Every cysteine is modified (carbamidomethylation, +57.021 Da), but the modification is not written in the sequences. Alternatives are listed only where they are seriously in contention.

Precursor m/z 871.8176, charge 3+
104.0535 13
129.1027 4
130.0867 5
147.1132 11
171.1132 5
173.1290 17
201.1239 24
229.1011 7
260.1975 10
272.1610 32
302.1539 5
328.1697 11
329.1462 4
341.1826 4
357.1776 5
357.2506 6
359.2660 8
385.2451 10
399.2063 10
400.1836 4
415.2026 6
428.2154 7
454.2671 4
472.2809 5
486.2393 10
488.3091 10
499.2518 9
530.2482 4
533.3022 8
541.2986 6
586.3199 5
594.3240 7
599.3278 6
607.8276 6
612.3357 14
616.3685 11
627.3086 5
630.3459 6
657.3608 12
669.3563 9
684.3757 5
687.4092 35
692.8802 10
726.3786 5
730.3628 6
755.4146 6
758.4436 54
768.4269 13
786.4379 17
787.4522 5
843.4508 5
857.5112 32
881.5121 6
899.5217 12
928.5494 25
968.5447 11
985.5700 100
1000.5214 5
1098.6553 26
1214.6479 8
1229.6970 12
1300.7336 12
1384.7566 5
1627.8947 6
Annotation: y1 147.1132, y2 260.1975, y3 359.2660, y4 488.3091, y5 616.3685, y6 687.4092, y7 758.4436, y8 857.5112, y9 928.5494, y10 985.5700, y11 1098.6553, y12 1229.6970, y13 1300.7336, y16 1627.8947, b2 201.1239, b3 272.1610, b4 385.2451, b5 472.2809, b7 630.3459, b9 786.4379, b10 899.5217, b13 1214.6479, b15 1384.7566, y1-H2O 129.1027, y1-NH3 130.0867, b5-H2O 454.2671, b6-H2O 541.2986, b7-H2O 612.3357, b8-H2O 669.3563, b9-H2O 768.4269, b10-H2O 881.5121, b11-H2O 968.5447, a2 173.1290, a4 357.2506, internal-VA 171.1132, internal-PM 229.1011, internal-MVA 302.1539, internal-PMV 328.1697, internal-AQE 329.1462, internal-QEV 357.1776, internal-PMVA 399.2063, internal-AAQE 400.1836, internal-SPMV 415.2026, internal-AQEV 428.2154, internal-PMVAM 530.2482, M immonium 104.0535
Sequence: TVALSSAGVLSPMVAMLGAVAAQEVLK (0.99)
PTMs: none | Formula: C115H201N29O35S2 | Theoretical neutral mass: 2612.4281 Da | Precursor mass error: +1.1 ppm | Share of listed intensity explained: 84% | Cleavages seen: 22 of 26 | Organism: Homo sapiens | Observed mass: 2612.431 Da

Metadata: Species of origin: Homo sapiens. Recorded for this sample: material: bladder tissue; method: LC-MS/MS, Q Exactive HF. The digestion used trypsin. Precursors were fragmented using HCD.